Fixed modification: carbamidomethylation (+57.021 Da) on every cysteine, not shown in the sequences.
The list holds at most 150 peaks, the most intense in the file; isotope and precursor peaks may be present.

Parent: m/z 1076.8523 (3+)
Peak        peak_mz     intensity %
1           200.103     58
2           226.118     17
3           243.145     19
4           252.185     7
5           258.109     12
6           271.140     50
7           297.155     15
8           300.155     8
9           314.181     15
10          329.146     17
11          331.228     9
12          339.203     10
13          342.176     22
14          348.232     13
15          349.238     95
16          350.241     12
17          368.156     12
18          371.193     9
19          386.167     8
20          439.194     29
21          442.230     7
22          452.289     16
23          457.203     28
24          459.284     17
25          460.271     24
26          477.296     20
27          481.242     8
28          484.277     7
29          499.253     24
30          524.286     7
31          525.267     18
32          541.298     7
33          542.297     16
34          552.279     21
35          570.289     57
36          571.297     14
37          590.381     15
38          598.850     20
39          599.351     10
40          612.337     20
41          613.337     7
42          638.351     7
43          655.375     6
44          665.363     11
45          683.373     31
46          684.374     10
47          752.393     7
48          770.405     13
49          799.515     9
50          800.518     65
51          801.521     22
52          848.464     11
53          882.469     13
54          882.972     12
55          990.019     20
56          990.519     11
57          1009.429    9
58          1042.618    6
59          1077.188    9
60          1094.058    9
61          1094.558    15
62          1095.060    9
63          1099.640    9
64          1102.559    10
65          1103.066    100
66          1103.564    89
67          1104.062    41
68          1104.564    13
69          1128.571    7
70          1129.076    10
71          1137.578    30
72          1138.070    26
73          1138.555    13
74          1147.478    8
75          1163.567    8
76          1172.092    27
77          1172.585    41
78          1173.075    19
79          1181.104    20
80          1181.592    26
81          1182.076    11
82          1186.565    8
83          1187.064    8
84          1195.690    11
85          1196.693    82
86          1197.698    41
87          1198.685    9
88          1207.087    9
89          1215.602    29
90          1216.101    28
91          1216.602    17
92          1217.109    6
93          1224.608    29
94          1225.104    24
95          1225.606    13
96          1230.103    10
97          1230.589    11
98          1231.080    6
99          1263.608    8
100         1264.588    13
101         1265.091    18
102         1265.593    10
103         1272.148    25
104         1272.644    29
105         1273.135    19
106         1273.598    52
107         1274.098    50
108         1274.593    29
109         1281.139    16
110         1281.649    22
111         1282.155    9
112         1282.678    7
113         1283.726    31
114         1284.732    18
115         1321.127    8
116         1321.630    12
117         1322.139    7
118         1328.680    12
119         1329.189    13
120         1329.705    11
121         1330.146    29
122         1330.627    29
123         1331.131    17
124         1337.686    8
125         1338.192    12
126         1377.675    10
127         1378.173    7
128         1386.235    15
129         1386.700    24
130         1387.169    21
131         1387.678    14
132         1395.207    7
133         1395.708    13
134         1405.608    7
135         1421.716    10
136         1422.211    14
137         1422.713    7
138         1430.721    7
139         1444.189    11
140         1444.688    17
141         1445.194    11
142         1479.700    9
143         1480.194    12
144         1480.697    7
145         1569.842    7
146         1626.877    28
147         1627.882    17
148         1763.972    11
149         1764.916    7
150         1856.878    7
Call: GAAAADLLSSS[+79.9663]PESQHGGTQSPGGGQPLLQPTK[+4.0251] [very strong]
Modifications: phosphorylation on S11 and a SILAC label on K33
Monoisotopic mass: 3227.5398 Da
Precursor error: -1.5 ppm
Share of listed intensity explained: 70%
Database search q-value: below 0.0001
Protein's organism: Homo sapiens
Neutral mass: 3227.535 Da
Peak annotations: 200.103: b3+, 226.118: internal QP, 243.145: a4+, 252.185: y2+, 258.109: internal AAD, 271.140: b4+, 300.155: internal ADL, 314.181: a5+, 329.146: internal AAAD, 331.228: y3-H2O+, 339.203: internal QPL, 342.176: b5+, 349.238: y3+, 350.241: y3+ M+1, 371.193: internal AADL, 439.194: b6-H2O+, 452.289: internal QPLL, 457.203: b6+, 459.284: y4-H2O+, 460.271: y4-NH3+, 477.296: y4+, 542.297: a7+, 552.279: b7-H2O+, 570.289: b7+, 571.297: b7+ M+1, 590.381: y5+, 598.850: y12++, 599.351: y12++ M+1, 655.375: a8+, 665.363: b8-H2O+, 683.373: b8+, 684.374: b8+ M+1, 752.393: b9-H2O+, 770.405: b9+, 800.518: y7+, 801.521: y7+ M+1, 882.469: y18++, 882.972: y18++ M+1, 990.019: y20++, 990.519: y20++ M+1, 1042.618: y10+, 1094.058: y22-H2O++, 1094.558: y22-NH3++, 1095.060: y22-NH3++ M+1, 1099.640: y11+, 1103.066: y22++, 1103.564: y22++ M+1, 1104.062: y22++ M+2, 1104.564: y22++ M+3, 1137.578: y23-H3PO4++, 1138.070: y23-H3PO4++ M+1, 1186.565: y23++, 1187.064: y23++ M+1, 1196.693: y12+, 1197.698: y12+ M+1, 1224.608: y25-H3PO4++, 1225.104: y25-H3PO4++ M+1, 1225.606: y25-H3PO4++ M+2, 1264.588: y25-H2O++, 1265.091: y25-H2O++ M+1, 1265.593: y25-H2O++ M+2, 1273.598: y25++, 1274.098: y25++ M+1, 1274.593: y25++ M+2, 1281.139: y26-H3PO4++, 1281.649: y26-H3PO4++ M+1, 1282.155: y26-H3PO4++ M+2, 1283.726: y13+, 1284.732: y13+ M+1, 1321.127: y26-H2O++, 1321.630: y26-H2O++ M+1, 1322.139: y26-H2O++ M+2, 1330.146: y26++, 1337.686: y27-H3PO4++, 1338.192: y27-H3PO4++ M+1, 1377.675: y27-H2O++, 1378.173: y27-H2O++ M+1, 1395.207: y28-H3PO4++, 1395.708: y28-H3PO4++ M+1, 1430.721: y29-H3PO4++, 1444.189: y28++, 1444.688: y28++ M+1, 1445.194: y28++ M+2, 1479.700: y29++, 1480.194: y29++ M+1, 1480.697: y29++ M+2, 1569.842: y16+, 1626.877: y17+, 1627.882: y17+ M+1

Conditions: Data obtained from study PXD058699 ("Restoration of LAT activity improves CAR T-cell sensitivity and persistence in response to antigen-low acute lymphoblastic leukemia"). Sample source (organism): Homo sapiens. The sample: strain: Jurkat (CD22BBz CAR clone) co-incubated with NALM6; material: cells; time: 15 min co-incubation; extract: phosphopeptides (TiO2 and Fe-NTA enrichment); fraction: high pH fraction 5. Protein cleavage by trypsin. Measured on Q Exactive HF-X (HCD).